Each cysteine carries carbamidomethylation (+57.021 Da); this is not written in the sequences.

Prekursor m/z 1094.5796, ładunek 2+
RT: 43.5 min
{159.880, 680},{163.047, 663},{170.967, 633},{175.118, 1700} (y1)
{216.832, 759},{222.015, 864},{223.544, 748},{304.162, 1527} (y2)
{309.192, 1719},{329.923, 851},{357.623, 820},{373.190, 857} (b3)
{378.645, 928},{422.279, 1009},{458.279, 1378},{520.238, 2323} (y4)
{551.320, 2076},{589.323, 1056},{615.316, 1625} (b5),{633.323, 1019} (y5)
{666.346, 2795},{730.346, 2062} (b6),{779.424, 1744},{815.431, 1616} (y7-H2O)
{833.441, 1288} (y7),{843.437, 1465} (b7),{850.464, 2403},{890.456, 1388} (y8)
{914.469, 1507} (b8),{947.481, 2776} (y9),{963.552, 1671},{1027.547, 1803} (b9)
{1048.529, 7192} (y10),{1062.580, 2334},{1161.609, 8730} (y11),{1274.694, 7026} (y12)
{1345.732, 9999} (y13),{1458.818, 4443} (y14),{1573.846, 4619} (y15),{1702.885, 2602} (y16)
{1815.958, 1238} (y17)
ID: [Acetyl]-KAMLEDIAILTGGTVISEER
Reliability: fairly confident
Formula: C94H162N24O33S | Monoisotopic mass: 2187.1457 Da | Precursor mass error: -0.5 ppm | Cleavages seen: 15 of 19 | Organism: Flavobacterium johnsoniae | Precursor neutral mass: 2187.145 Da | Order taken from the database: K1-M3, T14-V15, S17-E18

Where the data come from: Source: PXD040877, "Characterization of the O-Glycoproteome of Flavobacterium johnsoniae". The sample was prepared from Flavobacterium johnsoniae UW101. The sample: strain: UW101; extract: SDS-PAGE gel bands, trypsin digest. The enzyme used for digestion was trypsin. These spectra were measured on Orbitrap Fusion Lumos.